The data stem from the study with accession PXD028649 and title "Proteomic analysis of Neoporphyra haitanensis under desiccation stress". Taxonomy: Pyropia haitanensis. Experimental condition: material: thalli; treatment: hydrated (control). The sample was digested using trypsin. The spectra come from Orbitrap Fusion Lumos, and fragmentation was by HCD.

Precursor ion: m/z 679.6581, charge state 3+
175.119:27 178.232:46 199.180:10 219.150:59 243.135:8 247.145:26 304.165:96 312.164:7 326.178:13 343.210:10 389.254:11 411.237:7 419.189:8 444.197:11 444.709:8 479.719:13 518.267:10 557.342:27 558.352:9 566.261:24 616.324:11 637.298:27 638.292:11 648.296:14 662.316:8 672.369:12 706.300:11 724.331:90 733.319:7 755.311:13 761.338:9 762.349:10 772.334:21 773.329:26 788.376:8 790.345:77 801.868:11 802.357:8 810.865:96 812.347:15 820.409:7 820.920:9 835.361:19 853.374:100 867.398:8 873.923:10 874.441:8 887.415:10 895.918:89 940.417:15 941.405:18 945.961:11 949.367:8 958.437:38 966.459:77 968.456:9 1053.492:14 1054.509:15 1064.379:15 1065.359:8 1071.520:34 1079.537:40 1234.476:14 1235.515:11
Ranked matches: {"GPFGTESNPALIESAFDER": "almost certain"}
PTMs: none
Molecular formula: C89H133N23O32
Matched intensity: 52%
Neutral mass: 2035.952 Da
Residues the ladder does not order: G1-N8, P9-A10
Annotation:
* 175.119 = y1
* 304.165 = y2
* 419.189 = y3
* 566.261 = y4
* 637.298 = y5
* 724.331 = y6
* 853.374 = y7
* 966.459 = y8
* 1079.537 = y9
* 790.345 = b8
* 958.437 = b10
* 1071.520 = b11
* 835.361 = y7-H2O
* 772.334 = b8-H2O
* 773.329 = b8-NH3
* 940.417 = b10-H2O
* 941.405 = b10-NH3
* 1053.492 = b11-H2O
* 1054.509 = b11-NH3
* 762.349 = a8
* 243.135 = internal IE